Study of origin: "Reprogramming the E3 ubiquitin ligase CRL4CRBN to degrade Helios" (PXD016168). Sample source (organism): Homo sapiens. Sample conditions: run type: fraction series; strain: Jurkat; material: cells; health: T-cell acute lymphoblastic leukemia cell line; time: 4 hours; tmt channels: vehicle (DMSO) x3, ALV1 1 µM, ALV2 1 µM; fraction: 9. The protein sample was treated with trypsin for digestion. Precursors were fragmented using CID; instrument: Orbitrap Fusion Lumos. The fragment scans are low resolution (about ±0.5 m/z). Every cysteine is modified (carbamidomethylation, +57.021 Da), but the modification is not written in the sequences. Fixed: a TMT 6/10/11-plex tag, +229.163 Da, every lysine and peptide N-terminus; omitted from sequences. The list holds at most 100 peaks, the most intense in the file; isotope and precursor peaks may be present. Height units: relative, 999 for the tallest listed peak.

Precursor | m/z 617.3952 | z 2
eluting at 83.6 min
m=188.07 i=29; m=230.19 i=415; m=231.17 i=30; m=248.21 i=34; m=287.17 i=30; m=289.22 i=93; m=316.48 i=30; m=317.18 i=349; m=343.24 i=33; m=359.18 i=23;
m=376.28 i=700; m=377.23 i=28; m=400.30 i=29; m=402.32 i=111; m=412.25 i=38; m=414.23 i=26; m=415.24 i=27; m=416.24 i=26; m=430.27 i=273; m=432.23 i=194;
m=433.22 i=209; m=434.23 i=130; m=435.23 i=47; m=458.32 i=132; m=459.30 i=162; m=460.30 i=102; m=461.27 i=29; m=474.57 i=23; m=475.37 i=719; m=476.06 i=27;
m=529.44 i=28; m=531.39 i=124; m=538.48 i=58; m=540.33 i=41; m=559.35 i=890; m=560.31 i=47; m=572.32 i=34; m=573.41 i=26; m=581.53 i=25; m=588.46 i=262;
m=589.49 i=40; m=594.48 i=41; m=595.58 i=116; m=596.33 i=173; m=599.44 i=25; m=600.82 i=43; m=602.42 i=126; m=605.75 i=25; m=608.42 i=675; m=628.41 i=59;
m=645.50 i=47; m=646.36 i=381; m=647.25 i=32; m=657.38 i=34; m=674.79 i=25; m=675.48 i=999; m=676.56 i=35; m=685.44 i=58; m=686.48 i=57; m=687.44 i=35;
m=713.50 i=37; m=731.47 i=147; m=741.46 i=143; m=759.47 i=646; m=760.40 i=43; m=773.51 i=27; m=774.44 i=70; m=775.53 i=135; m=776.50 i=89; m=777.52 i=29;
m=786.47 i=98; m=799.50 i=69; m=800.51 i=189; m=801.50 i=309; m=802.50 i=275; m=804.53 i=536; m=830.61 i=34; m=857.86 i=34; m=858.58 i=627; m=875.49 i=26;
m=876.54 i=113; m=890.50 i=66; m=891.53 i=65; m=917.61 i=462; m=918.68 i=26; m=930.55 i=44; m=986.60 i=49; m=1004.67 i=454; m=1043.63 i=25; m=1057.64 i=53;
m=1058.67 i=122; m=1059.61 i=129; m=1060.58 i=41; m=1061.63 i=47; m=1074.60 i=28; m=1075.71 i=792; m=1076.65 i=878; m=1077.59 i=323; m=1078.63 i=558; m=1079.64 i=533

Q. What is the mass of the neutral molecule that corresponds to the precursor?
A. A neutral mass of 1232.776 Da follows from (m/z − 1.00728) × 2.

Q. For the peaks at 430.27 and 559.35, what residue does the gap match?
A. The match is glutamate (E): gap 129.08, residue mass 129.04.

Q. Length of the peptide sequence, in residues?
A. Number of residues: 7.

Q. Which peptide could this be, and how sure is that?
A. SLESIVK [0.99]

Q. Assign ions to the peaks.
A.
y4	675.48
b3	559.35
y2	475.37
y1	376.28
p-H2O++	608.42
b5	759.47
b6	858.58
y5	804.53
y6	917.61
b4	646.36
b1	317.18
b2	430.27
y3	588.46
y6++	459.30
a5	731.47
b5-H2O	741.46
y2-NH3	458.32
a3	531.39
a2	402.32
y5-H2O	786.47
a1	289.22
b4-H2O	628.41
b3 iso1	560.31
b5 iso1	760.40
y3 iso1	589.49
b2-H2O	412.25
y4 iso1	676.56
y4-H2O	657.38
b4 iso1	647.25
y1 iso1	377.23
y6 iso1	918.68

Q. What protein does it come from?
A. Telomere-associated protein RIF1 (RIF1, Q5UIP0), residues 533 to 539.